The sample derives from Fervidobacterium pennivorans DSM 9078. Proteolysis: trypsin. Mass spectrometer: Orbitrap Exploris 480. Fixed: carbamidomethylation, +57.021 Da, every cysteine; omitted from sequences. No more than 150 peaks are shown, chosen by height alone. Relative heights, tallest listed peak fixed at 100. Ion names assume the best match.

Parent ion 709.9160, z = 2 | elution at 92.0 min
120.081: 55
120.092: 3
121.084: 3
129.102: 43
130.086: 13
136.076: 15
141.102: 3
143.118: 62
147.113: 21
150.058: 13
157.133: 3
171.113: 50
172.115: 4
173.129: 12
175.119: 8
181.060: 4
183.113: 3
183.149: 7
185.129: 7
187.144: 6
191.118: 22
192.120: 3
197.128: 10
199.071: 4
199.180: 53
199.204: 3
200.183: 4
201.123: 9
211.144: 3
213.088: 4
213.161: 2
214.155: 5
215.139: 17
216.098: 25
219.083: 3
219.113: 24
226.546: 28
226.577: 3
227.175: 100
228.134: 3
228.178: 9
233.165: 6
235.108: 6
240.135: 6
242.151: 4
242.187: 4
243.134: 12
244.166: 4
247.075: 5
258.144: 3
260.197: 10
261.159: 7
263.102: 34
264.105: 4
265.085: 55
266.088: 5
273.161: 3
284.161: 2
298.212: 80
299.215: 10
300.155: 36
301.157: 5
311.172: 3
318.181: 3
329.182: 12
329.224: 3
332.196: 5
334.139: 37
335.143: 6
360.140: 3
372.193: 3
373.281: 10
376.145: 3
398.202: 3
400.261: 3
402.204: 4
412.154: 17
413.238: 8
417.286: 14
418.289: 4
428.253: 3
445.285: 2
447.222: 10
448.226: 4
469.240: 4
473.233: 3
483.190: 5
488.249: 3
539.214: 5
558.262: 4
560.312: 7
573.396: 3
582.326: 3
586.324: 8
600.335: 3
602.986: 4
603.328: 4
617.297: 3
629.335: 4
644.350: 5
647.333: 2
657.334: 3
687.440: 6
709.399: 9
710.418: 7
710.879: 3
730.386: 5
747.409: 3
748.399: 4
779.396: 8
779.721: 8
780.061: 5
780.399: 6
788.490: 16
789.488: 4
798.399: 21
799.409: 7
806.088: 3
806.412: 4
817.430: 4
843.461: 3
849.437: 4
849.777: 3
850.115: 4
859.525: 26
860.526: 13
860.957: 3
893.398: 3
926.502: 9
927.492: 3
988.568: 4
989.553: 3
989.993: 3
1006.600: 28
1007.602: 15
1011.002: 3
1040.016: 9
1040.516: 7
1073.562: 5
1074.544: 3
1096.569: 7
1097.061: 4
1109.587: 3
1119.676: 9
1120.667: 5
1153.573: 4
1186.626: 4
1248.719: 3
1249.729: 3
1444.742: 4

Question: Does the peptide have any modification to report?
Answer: No reportable modification.

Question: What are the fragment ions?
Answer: immonium F (120.08), immonium F 13C (121.08), y1-H2O (129.10), y1-NH3 (130.09), a2 (143.12), y1 (147.11), b2 (171.11), b2 13C (172.12), y2-H2O (242.19), y2 (260.20), b3 (300.16), b3 13C (301.16), internal-LFA (332.20), y3 (373.28), b4 (413.24), internal-NSIL (428.25), b5 (560.31), y5 (573.40), y6 (687.44), y7 (788.49), y7 13C (789.49), y8 (859.53), y8 13C (860.53), y9 (1006.60), y9 13C (1007.60), y10 (1119.68), y11 (1248.72), y11 13C (1249.73)

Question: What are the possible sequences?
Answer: GIELFATNSILIK (0.99)